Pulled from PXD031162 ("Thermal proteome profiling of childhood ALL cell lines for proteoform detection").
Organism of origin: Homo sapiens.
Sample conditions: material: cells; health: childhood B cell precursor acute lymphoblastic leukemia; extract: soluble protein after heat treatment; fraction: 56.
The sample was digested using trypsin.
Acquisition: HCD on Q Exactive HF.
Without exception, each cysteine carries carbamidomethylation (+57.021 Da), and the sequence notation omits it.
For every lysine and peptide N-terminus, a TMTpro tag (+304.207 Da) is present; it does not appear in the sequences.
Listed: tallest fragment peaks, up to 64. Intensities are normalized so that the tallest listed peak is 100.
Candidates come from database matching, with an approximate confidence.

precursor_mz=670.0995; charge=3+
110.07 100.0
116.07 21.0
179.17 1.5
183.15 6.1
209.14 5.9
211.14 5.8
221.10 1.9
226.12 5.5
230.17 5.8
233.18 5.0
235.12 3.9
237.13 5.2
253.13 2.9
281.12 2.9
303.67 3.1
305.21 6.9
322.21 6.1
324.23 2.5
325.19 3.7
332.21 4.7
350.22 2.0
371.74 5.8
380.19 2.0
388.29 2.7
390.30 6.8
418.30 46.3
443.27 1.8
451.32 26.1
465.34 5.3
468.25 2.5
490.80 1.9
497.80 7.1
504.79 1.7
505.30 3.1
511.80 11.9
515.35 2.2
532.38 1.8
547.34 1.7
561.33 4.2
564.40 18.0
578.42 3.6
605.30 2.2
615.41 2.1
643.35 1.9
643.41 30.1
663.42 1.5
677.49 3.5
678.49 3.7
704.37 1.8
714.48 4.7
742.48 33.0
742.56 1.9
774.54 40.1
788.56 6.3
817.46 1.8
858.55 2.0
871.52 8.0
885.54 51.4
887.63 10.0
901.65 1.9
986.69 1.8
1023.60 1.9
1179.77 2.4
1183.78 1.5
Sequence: LPQVE(me)HVLPLLK
Match confidence: good
Modifications: methylation on E5; Molecular formula: C83[13C]14H164N18[15N]4O22; Mass error: +1.2 ppm; Cleavages seen: 11 of 11; Protein: Exosome RNA helicase MTR4 (MTREX, P42285); Location: 438-449; Taxon: Homo sapiens; Order taken from the database: none
Ions assigned:
110.07 → imm. H
183.15 → int. LP-CO
209.14 → int. HV-CO
211.14 → int. LP
226.12 → int. PQ
237.13 → int. HV
253.13 → int. E(me)H-CO
281.12 → int. E(me)H
305.21 → whole tag
324.23 → int. LPL
325.19 → int. PQV
350.22 → int. HVL
380.19 → int. VE(me)H
390.30 → a1
418.30 → b1
451.32 → y1
468.25 → int. PQVE(me)
511.80 → b6 2+
515.35 → b2
561.33 → b7 2+
564.40 → y2
605.30 → int. PQVE(me)H
615.41 → a3
643.41 → b3
677.49 → y3
704.37 → int. PQVE(me)HV
714.48 → a4
742.48 → b4
774.54 → y4
885.54 → b5
887.63 → y5
986.69 → y6